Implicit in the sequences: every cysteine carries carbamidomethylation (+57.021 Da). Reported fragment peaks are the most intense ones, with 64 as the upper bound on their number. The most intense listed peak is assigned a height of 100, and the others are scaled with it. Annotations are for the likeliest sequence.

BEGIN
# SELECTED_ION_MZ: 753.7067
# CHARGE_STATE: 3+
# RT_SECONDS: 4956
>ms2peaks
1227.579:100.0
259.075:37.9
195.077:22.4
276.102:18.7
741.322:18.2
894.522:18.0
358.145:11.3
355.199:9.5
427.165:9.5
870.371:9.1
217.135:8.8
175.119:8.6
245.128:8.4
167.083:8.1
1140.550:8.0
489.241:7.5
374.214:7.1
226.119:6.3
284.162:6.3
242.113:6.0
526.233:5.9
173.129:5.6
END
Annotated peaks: 175.119: y1 +R | 374.214: y3 +AQ | 489.241: y4 +D | 245.128: y4^2 | 741.322: y6 +HD | 870.371: y7 +E | 1227.579: y10 +PFL | 276.102: b2 +QM[+15.9949] | 259.075: b2-17 | 358.145: b3-17
Possible identities:
- QM[+15.9949]VSVATSLVPFLEHDDAQR, probability 90%
Modifications: oxidation on M2; Chemical formula: C97H155N27O33S; Theoretical neutral mass: 2258.1001 Da; Precursor mass error: -0.8 ppm; Bond coverage: 7 of 19

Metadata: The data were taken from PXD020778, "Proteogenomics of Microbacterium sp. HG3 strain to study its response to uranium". The specimen is from Microbacterium sp. Sample conditions: strain: HG3. Protease: trypsin. Measurements were performed with Q Exactive HF as the instrument.